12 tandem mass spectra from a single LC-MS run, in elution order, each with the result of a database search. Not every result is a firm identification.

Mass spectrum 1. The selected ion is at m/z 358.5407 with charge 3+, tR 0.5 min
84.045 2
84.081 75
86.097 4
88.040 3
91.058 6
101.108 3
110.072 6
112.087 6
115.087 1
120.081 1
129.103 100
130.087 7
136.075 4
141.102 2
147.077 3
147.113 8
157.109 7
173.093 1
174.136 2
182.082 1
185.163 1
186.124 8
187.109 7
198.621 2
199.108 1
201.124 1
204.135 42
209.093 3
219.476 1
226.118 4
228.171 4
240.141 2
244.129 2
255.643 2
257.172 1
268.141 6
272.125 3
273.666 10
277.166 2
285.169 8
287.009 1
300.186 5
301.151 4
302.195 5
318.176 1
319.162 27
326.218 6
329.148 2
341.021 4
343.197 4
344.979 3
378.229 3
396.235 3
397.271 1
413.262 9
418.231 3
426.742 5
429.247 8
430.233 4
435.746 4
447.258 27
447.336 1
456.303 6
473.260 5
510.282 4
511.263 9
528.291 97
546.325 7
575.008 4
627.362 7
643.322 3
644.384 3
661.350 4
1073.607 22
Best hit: RQKDVKDGK (near certain, 99%)
Calculated mass: 1072.5989 Da; Intensity explained: 83%
Fragment matches: imm Q-NH3 = 84.045 | imm K-NH3 = 84.081 | imm D = 88.040 | imm K = 101.108 | imm R-NH3 = 112.087 | y1-H2O = 129.103 | y1-NH3 = 130.087 | y1 = 147.113 | y2-H2O = 186.124 | y2-NH3 = 187.109 | b3-NH3^2 = 198.621 | y2 = 204.135 | internal VK = 228.171 | internal KD = 244.129 | b4-H2O^2 = 255.643 | a2 = 257.172 | b2-NH3 = 268.141 | y5^2 = 273.666 | b2 = 285.169 | y3-H2O = 301.151 | y3 = 319.162 | internal KDV = 343.197 | b6^2 = 378.229 | b3-NH3 = 396.235 | b3 = 413.262 | b7-H2O^2 = 426.742 | y4-H2O = 429.247 | y4-NH3 = 430.233 | b7^2 = 435.746 | y4 = 447.258 | b4-H2O = 510.282 | b4-NH3 = 511.263 | b4 = 528.291 | y5 = 546.325 | b5 = 627.362 | y6 = 661.350 | precursor = 1073.607

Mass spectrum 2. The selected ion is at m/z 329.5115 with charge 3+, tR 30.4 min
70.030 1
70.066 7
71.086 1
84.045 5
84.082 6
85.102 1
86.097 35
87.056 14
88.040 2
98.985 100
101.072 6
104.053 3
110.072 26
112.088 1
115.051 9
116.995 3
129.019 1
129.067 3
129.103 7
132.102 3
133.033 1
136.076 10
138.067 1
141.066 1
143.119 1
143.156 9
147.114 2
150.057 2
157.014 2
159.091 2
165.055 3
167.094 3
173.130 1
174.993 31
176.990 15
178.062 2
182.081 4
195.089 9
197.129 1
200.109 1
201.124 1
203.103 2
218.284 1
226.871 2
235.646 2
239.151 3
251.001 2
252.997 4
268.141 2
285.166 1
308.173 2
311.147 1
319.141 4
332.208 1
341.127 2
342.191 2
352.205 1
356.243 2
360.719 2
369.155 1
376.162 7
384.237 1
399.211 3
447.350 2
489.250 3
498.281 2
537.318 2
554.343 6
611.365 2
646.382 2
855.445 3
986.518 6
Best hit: GGQRVIGHY (near certain, 99%)
Calculated mass: 985.5094 Da; Intensity explained: 35%
Fragment matches: imm Q-NH3 = 84.045 | imm L/I = 86.097 | a2 = 87.056 | imm Q = 101.072 | imm H = 110.072 | imm R-NH3 = 112.088 | b2 = 115.051 | imm Y = 136.076 | y1 = 182.081 | b4^2 = 200.109 | internal IGH = 308.173 | y2 = 319.141 | internal GQR = 342.191 | y3 = 376.162 | internal QRV = 384.237 | b4 = 399.211 | y4 = 489.250 | b5 = 498.281 | b6 = 611.365 | y7-NH3 = 855.445 | precursor = 986.518

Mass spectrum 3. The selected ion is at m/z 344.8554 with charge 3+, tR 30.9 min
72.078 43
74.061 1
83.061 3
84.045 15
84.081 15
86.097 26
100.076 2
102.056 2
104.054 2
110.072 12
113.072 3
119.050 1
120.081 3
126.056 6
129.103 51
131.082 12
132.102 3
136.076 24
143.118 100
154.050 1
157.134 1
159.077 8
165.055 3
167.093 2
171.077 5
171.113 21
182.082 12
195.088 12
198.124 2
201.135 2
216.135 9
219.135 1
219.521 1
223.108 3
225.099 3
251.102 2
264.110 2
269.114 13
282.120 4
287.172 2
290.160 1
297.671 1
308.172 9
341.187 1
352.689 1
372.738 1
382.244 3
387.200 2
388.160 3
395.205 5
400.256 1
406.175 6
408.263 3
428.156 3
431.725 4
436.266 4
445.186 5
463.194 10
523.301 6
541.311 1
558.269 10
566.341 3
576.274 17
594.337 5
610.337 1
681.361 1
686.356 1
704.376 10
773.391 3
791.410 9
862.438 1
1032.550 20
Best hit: AVASKIGHSY (near certain, 99%)
Calculated mass: 1031.5400 Da; Intensity explained: 68%
Fragment matches: imm K-NH3 = 84.081 | imm L/I = 86.097 | imm H = 110.072 | internal AS-CO = 131.082 | imm Y = 136.076 | a2 = 143.118 | internal AS = 159.077 | internal GH-CO = 167.093 | b2 = 171.113 | y1 = 182.082 | internal GH = 195.088 | internal SK-H2O = 198.124 | internal SK = 216.135 | internal HS = 225.099 | y2-H2O = 251.102 | internal GHS-H2O = 264.110 | y2 = 269.114 | internal GHS = 282.120 | internal ASK = 287.172 | internal IGH = 308.172 | y6^2 = 352.689 | y7-H2O^2 = 387.200 | y3-H2O = 388.160 | internal IGHS = 395.205 | internal ASKI = 400.256 | y3 = 406.175 | y8^2 = 431.725 | internal KIGH = 436.266 | y4-H2O = 445.186 | y4 = 463.194 | y5-H2O = 558.269 | y5 = 576.274 | y6-H2O = 686.356 | y6 = 704.376 | y7-H2O = 773.391 | y7 = 791.410 | y8 = 862.438 | precursor = 1032.550

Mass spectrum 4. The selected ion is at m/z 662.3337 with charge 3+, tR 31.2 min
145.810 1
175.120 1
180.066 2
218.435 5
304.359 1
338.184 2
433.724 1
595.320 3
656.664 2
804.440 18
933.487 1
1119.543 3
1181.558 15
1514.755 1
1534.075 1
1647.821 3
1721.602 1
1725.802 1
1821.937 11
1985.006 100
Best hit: KQRYLDEADRDKERY (very likely, 90%)
Calculated mass: 1983.9763 Da; Intensity explained: 28%
Fragment matches: y2 = 338.184 | y6^2 = 433.724 | y4 = 595.320 | precursor-NH3^3 = 656.664 | b6 = 804.440 | b7 = 933.487 | b9 = 1119.543 | y9 = 1181.558 | b13 = 1647.821

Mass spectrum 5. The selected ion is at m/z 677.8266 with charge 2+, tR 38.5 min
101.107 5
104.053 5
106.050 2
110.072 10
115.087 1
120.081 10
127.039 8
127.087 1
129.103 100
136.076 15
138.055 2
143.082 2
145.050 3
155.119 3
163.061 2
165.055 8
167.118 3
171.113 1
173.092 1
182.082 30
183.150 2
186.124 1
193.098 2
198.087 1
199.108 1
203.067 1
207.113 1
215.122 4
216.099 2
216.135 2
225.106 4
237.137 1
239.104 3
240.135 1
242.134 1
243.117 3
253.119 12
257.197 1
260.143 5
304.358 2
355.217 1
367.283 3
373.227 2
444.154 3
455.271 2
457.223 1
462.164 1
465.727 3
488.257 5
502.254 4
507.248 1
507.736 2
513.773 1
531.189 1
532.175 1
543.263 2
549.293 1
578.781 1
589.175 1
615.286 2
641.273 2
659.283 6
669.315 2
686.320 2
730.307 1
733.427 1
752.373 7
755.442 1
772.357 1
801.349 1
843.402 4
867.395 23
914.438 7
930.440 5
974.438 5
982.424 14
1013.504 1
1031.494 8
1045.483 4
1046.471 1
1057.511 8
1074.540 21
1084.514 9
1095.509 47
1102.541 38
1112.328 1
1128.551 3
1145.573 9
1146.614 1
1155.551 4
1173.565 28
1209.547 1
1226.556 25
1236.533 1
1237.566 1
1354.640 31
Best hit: KMLDDRGNTAAY (near certain, 99%)
Calculated mass: 1353.6347 Da; Intensity explained: 59%
Fragment matches: a1 = 101.107 | imm M = 104.053 | internal AA-CO = 115.087 | imm Y = 136.076 | internal AA = 143.082 | internal TA = 173.092 | y1 = 182.082 | internal NT-H2O = 198.087 | internal NT = 216.099 | b2-H2O = 242.134 | b2-NH3 = 243.117 | y2 = 253.119 | b2 = 260.143 | b3-H2O = 355.217 | b3 = 373.227 | b8^2 = 465.727 | b4 = 488.257 | b9-H2O^2 = 507.248 | b9-NH3^2 = 507.736 | b10-NH3^2 = 543.263 | b11-NH3^2 = 578.781 | precursor-NH3^2 = 669.315 | y7 = 752.373 | y8 = 867.395 | b8 = 930.440 | y9 = 982.424 | b9 = 1031.494 | a10 = 1074.540 | b10-H2O = 1084.514 | y10 = 1095.509 | b10 = 1102.541 | a11 = 1145.573 | b11-H2O = 1155.551 | b11 = 1173.565 | y11 = 1226.556 | precursor = 1354.640

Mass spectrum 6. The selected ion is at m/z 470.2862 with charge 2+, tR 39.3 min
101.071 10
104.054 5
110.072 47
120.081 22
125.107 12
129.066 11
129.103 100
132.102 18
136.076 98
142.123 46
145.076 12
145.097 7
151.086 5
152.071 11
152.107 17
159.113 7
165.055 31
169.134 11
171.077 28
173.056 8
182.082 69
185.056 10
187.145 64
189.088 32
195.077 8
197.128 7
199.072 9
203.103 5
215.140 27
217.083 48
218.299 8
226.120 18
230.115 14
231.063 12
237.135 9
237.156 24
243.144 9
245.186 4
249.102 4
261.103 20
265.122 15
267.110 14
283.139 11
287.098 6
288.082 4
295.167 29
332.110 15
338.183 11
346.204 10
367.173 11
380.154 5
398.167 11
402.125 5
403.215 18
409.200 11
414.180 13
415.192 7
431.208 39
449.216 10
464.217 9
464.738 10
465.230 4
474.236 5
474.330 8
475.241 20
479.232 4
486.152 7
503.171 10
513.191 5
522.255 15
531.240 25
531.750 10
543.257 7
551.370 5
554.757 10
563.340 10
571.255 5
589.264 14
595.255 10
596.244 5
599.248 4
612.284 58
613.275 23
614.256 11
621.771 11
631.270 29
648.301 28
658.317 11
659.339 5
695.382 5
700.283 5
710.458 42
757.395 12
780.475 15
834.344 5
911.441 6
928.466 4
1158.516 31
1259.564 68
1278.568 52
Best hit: TQHLKSIL (toss-up, 60%)
Fragment matches: imm Q = 101.071 | imm H = 110.072 | y1 = 132.102 | b2 = 230.115 | y2 = 245.186 | b3 = 367.173 | b6 = 695.382 | y6 = 710.458

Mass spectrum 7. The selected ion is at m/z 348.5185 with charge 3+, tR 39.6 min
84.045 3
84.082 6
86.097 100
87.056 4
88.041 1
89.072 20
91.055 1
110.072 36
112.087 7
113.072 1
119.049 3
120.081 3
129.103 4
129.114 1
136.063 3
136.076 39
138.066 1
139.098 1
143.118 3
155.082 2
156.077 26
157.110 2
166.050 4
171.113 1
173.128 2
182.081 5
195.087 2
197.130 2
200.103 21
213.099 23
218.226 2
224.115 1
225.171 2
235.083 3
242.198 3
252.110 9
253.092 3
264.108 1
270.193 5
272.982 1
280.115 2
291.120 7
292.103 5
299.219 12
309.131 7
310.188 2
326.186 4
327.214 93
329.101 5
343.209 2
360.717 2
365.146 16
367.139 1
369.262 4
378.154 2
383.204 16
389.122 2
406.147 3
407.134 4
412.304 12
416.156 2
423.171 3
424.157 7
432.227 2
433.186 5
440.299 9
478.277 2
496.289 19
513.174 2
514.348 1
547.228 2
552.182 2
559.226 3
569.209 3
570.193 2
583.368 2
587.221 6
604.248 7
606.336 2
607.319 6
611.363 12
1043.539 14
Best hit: RLGLGNHNY (near certain, 99%)
Calculated mass: 1042.5308 Da; Intensity explained: 60%
Fragment matches: imm L/I = 86.097 | imm N = 87.056 | imm H = 110.072 | imm R-NH3 = 112.087 | a1 = 129.114 | imm Y = 136.076 | internal LG-CO = 143.118 | internal LG = 171.113 | y1 = 182.081 | internal NH-CO = 224.115 | a2 = 242.198 | internal NH = 252.110 | b2 = 270.193 | a3 = 299.219 | internal GNH = 309.131 | b3-NH3 = 310.188 | b3 = 327.214 | a4 = 412.304 | y3-NH3 = 416.156 | internal GNHN = 423.171 | y3 = 433.186 | b4 = 440.299 | y4 = 547.228 | a6 = 583.368 | y5-NH3 = 587.221 | y5 = 604.248 | b6 = 611.363 | precursor = 1043.539

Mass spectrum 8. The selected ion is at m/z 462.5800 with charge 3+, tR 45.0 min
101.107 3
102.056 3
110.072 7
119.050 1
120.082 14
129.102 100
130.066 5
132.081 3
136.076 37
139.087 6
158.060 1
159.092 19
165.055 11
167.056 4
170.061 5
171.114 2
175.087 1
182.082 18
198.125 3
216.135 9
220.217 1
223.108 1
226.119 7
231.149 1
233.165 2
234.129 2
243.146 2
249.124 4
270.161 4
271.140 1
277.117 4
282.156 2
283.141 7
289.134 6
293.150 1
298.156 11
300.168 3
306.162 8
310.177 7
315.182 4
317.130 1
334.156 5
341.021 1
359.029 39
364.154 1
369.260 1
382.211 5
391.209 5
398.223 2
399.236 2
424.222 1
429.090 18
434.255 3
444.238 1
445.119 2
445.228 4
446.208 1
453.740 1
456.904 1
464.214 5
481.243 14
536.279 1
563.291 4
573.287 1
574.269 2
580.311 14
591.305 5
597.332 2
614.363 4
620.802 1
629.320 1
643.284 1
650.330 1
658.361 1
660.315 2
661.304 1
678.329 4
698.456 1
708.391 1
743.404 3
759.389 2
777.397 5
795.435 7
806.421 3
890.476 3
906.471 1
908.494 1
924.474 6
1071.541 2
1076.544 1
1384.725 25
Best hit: KWFESKVGNKY (near certain, 99%)
Calculated mass: 1384.7139 Da; Intensity explained: 38%
Fragment matches: a1 = 101.107 | imm E = 102.056 | imm F = 120.082 | imm Y = 136.076 | imm W = 159.092 | y1 = 182.082 | internal VGN = 271.140 | y2-NH3 = 293.150 | b2-NH3 = 298.156 | internal GNK = 300.168 | y2 = 310.177 | b2 = 315.182 | internal FES = 364.154 | y7^2 = 398.223 | internal KVGN = 399.236 | y3 = 424.222 | a3 = 434.255 | b3-H2O = 444.238 | b3-NH3 = 445.228 | y8-H2O^2 = 453.740 | precursor-NH3^3 = 456.904 | y4-NH3 = 464.214 | y4 = 481.243 | y9^2 = 536.279 | y5-NH3 = 563.291 | b4-H2O = 573.287 | b4-NH3 = 574.269 | y5 = 580.311 | y10-NH3^2 = 620.802 | y10^2 = 629.320 | a5 = 650.330 | b5-H2O = 660.315 | b5-NH3 = 661.304 | b5 = 678.329 | y7 = 795.435 | b6 = 806.421 | y8-H2O = 906.471 | y8 = 924.474 | y9 = 1071.541 | b9 = 1076.544

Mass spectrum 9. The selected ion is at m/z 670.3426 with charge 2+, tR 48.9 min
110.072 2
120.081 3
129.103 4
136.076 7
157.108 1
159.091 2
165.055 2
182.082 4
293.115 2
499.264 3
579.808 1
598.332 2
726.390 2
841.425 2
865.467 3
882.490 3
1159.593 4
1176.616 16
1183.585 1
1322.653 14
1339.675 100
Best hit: RVNEVQRFEY (near certain, 99%)
Calculated mass: 1338.6680 Da; Intensity explained: 75%
Fragment matches: imm F = 120.081 | imm Y = 136.076 | y1 = 182.082 | y2-H2O = 293.115 | b4 = 499.264 | b9^2 = 579.808 | b5 = 598.332 | b6 = 726.390 | y6 = 841.425 | b7-NH3 = 865.467 | b7 = 882.490 | y9 = 1183.585 | precursor = 1339.675

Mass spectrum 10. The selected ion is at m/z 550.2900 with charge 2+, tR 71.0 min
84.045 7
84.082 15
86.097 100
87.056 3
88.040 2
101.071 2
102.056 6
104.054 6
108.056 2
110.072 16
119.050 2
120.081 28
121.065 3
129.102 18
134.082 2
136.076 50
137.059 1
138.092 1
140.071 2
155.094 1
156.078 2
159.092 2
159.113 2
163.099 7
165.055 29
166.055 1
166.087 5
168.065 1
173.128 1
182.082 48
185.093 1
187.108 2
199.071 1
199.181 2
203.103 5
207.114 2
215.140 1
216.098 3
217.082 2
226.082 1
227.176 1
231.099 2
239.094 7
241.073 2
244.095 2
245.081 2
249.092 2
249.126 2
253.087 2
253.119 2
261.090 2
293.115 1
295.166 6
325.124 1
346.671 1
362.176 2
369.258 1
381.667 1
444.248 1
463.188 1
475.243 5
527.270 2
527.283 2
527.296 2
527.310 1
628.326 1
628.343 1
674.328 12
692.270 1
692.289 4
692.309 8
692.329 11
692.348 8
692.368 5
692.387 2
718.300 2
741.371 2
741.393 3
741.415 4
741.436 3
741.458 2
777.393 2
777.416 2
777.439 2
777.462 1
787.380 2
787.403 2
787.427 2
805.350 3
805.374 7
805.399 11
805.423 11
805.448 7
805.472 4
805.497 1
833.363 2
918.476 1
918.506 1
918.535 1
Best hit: KTDVTM[Oxidation]LLY (very likely, 95%)
Calculated mass: 1098.5631 Da; Intensity explained: 50%
Fragment matches: imm K-NH3 = 84.082 | imm L/I = 86.097 | imm D = 88.040 | imm M = 104.054 | imm Y = 136.076 | y1 = 182.082 | internal TD-H2O = 199.071 | internal LL-CO = 199.181 | internal TD = 217.082 | internal LL = 227.176 | internal TM[Oxidation] = 249.092 | y2 = 295.166 | b6^2 = 346.671 | internal TM[Oxidation]L = 362.176 | b4 = 444.248 | internal DVTM[Oxidation] = 463.188 | b5-H2O = 527.283 | b6-H2O = 674.328 | b6 = 692.329 | b7-CH4SO = 741.415 | b7-H2O = 787.403 | b7 = 805.423 | b8 = 918.506

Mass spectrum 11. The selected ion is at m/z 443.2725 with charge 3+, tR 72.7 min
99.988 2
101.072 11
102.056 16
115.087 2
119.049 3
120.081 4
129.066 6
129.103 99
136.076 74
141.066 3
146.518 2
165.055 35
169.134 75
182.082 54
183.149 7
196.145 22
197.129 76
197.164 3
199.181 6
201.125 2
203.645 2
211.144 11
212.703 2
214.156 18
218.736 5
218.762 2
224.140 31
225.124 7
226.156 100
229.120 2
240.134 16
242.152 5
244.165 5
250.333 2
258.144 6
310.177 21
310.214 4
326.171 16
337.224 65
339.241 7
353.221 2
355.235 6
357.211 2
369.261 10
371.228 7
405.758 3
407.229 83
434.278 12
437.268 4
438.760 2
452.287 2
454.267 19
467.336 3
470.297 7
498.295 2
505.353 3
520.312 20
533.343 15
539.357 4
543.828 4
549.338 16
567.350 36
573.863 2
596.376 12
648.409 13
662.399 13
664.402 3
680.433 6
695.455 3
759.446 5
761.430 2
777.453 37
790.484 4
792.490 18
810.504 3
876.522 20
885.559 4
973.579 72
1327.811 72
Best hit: QLLPVEKLPKY (near certain, 99%)
Calculated mass: 1326.7911 Da; Intensity explained: 73%
Fragment matches: a1 = 101.072 | imm E = 102.056 | imm Y = 136.076 | internal PV-CO = 169.134 | y1 = 182.082 | internal LP-CO = 183.149 | internal PV = 197.129 | internal VE-CO = 201.125 | internal LP = 211.144 | a2 = 214.156 | b2-H2O = 224.140 | b2-NH3 = 225.124 | internal PK = 226.156 | internal VE = 229.120 | internal EK-H2O = 240.134 | b2 = 242.152 | internal EK = 258.144 | y2 = 310.177 | internal LPV = 310.214 | internal PVE = 326.171 | b3-H2O = 337.224 | internal KLP = 339.241 | internal EKL-H2O = 353.221 | b3 = 355.235 | internal VEK = 357.211 | internal EKL = 371.228 | y3 = 407.229 | b4-H2O = 434.278 | precursor-H2O^3 = 437.268 | y7^2 = 438.760 | b4 = 452.287 | internal PVEK = 454.267 | internal KLPK = 467.336 | internal VEKL = 470.297 | y4 = 520.312 | b5-H2O = 533.343 | y9^2 = 543.828 | internal PVEKL = 567.350 | b10^2 = 573.863 | y5 = 648.409 | precursor^2 = 664.402 | y6-H2O = 759.446 | y6 = 777.453 | b7-H2O = 790.484 | y7 = 876.522 | y8 = 973.579

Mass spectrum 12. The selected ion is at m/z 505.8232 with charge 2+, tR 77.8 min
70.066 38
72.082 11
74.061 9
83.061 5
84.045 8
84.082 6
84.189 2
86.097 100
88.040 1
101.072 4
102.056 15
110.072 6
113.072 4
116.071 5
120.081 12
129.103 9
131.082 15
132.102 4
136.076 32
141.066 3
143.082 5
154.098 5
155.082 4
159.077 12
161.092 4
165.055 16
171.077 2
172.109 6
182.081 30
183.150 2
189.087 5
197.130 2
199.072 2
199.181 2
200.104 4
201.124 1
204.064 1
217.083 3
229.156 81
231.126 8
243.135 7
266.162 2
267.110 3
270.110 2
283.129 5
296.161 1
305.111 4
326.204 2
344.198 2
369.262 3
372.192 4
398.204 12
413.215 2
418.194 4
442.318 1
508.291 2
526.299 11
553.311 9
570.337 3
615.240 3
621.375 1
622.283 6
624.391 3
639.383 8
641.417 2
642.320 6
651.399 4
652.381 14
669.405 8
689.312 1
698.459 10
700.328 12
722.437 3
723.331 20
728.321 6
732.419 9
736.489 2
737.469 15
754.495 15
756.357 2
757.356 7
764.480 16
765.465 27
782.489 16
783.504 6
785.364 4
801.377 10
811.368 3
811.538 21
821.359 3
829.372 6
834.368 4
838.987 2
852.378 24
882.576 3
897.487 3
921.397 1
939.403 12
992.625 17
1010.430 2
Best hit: QAITRVIPL (near certain, 99%)
Calculated mass: 1009.6284 Da; Intensity explained: 46%
Fragment matches: imm P = 70.066 | imm V = 72.082 | imm T = 74.061 | imm Q-NH3 = 84.045 | imm L/I = 86.097 | a1 = 101.072 | y1 = 132.102 | a2 = 172.109 | b2 = 200.104 | y2 = 229.156 | b3-NH3 = 296.161 | b6-H2O^2 = 326.204 | internal RVI = 369.262 | b5-NH3 = 553.311 | b5 = 570.337 | b6-H2O = 651.399 | b6-NH3 = 652.381 | b6 = 669.405 | y6 = 698.459 | a7 = 754.495 | b7-H2O = 764.480 | b7-NH3 = 765.465 | b7 = 782.489 | y7 = 811.538 | y8 = 882.576

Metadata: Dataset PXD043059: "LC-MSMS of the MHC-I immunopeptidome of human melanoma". The sample was sourced from Homo sapiens. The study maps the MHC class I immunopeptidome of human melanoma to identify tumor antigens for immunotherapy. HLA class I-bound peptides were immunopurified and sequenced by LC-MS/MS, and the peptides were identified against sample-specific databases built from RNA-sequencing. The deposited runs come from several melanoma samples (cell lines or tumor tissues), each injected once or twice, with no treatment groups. Conditions of this sample: extract: MHC class I immunoprecipitated peptides. Protease digestion: not performed. Acquisition was done on orbitrap.